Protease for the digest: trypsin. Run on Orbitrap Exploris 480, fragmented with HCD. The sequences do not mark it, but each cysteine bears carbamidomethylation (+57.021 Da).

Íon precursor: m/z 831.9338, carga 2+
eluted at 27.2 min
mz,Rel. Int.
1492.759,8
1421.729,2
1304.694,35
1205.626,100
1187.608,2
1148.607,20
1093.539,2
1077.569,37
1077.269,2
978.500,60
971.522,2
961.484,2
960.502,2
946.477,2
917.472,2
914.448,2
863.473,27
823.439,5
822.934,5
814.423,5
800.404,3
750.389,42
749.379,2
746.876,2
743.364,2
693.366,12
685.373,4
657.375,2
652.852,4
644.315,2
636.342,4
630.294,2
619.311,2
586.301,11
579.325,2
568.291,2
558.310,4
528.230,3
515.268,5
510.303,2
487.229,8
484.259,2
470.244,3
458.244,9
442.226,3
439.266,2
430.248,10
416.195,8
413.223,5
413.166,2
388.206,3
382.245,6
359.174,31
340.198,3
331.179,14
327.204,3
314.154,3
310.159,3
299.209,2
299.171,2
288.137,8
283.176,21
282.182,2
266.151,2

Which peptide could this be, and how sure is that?
AVGMVGAVDLGGGGYLAR (prob. 0.99)

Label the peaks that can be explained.
288.137: internal-VGM, 327.204: internal-VGAV, 331.179: a4, 359.174: b4, 430.248: a5, 458.244: b5, 515.268: b6, 558.310: a7, 568.291: b7-H2O, 579.325: y5, 586.301: b7, 636.342: y6, 652.852: y14^2+, 657.375: a8, 685.373: b8, 693.366: y7, 746.876: y16^2+, 750.389: y8, 800.404: b9, 822.934: p-H2O^2+, 823.439: p-H2O^2+ M+1, 863.473: y9, 978.500: y10, 1077.569: y11, 1148.607: y12, 1187.608: y13-H2O, 1205.626: y13, 1304.694: y14, 1492.759: y16

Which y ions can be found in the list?
y5, y6, y7, y8, y9, y10, y11, y12, y13, y14 and y16.